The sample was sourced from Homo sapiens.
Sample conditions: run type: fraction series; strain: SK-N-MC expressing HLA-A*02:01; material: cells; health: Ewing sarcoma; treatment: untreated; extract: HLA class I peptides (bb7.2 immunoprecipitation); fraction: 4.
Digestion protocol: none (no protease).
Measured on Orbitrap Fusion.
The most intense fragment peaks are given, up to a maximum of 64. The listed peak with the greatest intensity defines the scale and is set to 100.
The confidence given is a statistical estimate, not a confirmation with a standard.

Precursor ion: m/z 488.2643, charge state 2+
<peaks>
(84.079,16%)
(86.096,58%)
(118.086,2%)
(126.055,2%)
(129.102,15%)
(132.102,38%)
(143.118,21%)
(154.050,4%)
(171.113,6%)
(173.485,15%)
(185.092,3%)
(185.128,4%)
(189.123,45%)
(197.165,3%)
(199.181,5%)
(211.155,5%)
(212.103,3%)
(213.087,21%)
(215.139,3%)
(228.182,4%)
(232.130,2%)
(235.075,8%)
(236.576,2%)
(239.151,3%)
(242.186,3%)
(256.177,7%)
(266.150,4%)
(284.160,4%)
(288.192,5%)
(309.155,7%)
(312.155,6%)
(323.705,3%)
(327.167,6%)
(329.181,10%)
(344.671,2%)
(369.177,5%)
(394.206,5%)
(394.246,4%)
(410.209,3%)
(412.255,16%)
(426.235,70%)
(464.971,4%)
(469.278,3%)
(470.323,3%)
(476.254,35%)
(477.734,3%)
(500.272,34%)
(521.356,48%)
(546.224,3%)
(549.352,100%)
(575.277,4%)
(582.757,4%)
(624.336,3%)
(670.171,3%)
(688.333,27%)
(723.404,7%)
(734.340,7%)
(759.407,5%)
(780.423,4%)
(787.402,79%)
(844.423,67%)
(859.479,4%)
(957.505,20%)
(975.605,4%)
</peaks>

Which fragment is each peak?
132.102 y1; 189.123 y2; 288.192 y3; 500.272 y5; 734.340 y7; 242.186 b2; 476.254 b4; 688.333 b6; 344.671 b6^2; 787.402 b7; 394.206 b7^2; 844.423 b8; 171.113 y2-H2O; 412.255 b4-CH4SO; 624.336 b6-CH4SO; 723.404 b7-CH4SO; 780.423 b8-CH4SO; 759.407 a7; 185.092 int PD-CO; 213.087 int PD; 235.075 int SM[+15.9949]; 312.155 int PDV; 369.177 int PDVG; 86.096 immonium L/I

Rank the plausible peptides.
KISM[+15.9949]PDVGL
Confidence in the match: 99%

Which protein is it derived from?
Neuroblast differentiation-associated protein AHNAK (AHNAK, Q09666), residues 1578 to 1586.